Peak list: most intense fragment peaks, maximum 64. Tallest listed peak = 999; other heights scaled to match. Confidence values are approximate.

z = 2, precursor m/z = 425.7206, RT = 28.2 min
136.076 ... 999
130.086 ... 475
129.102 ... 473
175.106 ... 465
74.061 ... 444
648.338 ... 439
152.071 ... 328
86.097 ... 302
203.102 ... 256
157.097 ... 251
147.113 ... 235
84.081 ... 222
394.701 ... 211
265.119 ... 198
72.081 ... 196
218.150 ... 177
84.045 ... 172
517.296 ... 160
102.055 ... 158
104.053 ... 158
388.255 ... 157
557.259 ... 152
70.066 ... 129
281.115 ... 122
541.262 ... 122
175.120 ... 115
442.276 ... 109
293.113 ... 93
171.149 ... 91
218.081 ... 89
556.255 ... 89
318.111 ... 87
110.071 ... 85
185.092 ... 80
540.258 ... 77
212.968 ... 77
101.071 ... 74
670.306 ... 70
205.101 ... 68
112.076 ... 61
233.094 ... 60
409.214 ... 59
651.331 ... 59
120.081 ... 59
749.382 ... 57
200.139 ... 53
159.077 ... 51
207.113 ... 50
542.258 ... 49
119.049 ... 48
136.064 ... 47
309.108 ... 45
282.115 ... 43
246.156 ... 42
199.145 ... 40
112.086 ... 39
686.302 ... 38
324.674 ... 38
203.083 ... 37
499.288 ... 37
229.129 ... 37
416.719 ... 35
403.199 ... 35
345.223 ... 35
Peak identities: y1 +K (147.11); y2 +A (218.15); y4 +GL (388.26); y5 +E (517.30); y6 +M (648.34); y6²⁺ (324.67); y7 +T (749.38); b2 +TT (203.10); y1-H2O (129.10); y1-NH3 (130.09); y2-H2O (200.14); y5-H2O (499.29); b2-H2O (185.09); a1 (74.06); a2 (175.11); precursor-H2O²⁺ (416.72); int. MEG (318.11); immonium E-H2O (84.05); immonium K-NH3 (84.08); immonium L/I (86.10); immonium E (102.06); immonium M (104.05)
Proposed peptides:
1) TTMEGLAK (99%)
Modified residues: none
Calculated monoisotopic mass: 849.4266 Da
Error: +0.1 ppm
Share of listed intensity explained: 50%
Bonds covered: 6 of 7
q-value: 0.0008
Observed mass: 849.427 Da
Residues whose order the peaks leave open: G5-L6

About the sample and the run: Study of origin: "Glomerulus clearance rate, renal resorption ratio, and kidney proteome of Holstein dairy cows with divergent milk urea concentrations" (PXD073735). Species: Bos taurus. Recorded for this sample: strain: German Holstein; material: kidney cortex and medulla; medium: total mixed ration, 15% crude protein. Proteolysis: trypsin. MS used: Q Exactive HF.